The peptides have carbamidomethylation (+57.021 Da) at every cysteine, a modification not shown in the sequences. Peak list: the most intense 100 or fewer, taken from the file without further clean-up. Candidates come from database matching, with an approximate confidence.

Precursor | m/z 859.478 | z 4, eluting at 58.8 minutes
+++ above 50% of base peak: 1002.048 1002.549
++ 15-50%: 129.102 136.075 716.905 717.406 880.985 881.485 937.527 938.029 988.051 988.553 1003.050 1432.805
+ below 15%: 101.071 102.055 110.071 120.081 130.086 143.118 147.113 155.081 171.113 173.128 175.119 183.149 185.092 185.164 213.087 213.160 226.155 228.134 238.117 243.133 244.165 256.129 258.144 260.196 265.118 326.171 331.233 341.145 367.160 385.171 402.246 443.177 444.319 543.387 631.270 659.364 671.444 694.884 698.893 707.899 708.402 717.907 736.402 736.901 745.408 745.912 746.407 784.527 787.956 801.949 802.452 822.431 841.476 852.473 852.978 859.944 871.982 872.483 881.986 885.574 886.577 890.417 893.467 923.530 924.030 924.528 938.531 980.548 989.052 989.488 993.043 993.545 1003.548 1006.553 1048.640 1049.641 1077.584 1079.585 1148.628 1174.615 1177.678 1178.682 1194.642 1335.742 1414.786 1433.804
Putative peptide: EVVPRPRPGVTEATITGLEPGTEYTIQVIALK
Probability correct: 0.99
Elemental formula: C154H256N40O48 | Theoretical neutral mass: 3433.8821 Da | Intensity explained: 78% | Bond coverage: 20 of 31 | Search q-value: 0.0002 | Observed mass: 3433.883 Da
Ion assignments: 101.071 is immonium Q | 102.055 is a1 | 129.102 is y1-H2O | 130.086 is y1-NH3 | 136.075 is immonium Y | 143.118 is internal GL-CO | 147.113 is y1 | 155.081 is internal PG | 171.113 is internal GL | 185.164 is internal VI-CO | 213.160 is internal VI | 228.134 is internal QV | 238.117 is internal PGT-H2O | 243.133 is internal LE | 256.129 is internal PGT | 258.144 is internal GVT | 260.196 is y2 | 265.118 is internal YT | 331.233 is y3 | 385.171 is internal EPGT | 444.319 is y4 | 543.387 is y5 | 659.364 is b12^2 | 671.444 is y6 | 694.884 is b13^2 | 707.899 is y13-H2O^2 | 708.402 is y13-H2O^2 isotope | 716.905 is y13^2 | 717.406 is y13^2 isotope | 717.907 is y13^2 2nd isotope | 736.402 is b14-H2O^2 | 736.901 is b14-H2O^2 isotope | 745.408 is b14^2 | 745.912 is b14^2 isotope | 746.407 is b14^2 2nd isotope | 784.527 is y7 | 801.949 is b15^2 | 802.452 is y30^4 | 852.473 is b16^2 | 852.978 is b16^2 isotope | 871.982 is b17-H2O^2 | 872.483 is b17-H2O^2 isotope | 880.985 is b17^2 | 881.485 is b17^2 isotope | 881.986 is b17^2 2nd isotope | 885.574 is y8 | 886.577 is y8 isotope | 937.527 is b18^2 | 938.029 is b18^2 isotope | 938.531 is b18^2 2nd isotope | 993.043 is b19-H2O^2 | 993.545 is b19-H2O^2 isotope | 1002.048 is b19^2 | 1002.549 is b19^2 isotope | 1003.050 is b19^2 2nd isotope | 1003.548 is b19^2 3rd isotope | 1048.640 is y9 | 1049.641 is y9 isotope | 1177.678 is y10 | 1178.682 is y10 isotope | 1335.742 is y12 | 1414.786 is y13-H2O | 1432.805 is y13 | 1433.804 is y13 isotope

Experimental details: Digestion was done with trypsin. Spectra were acquired on Q Exactive HF-X.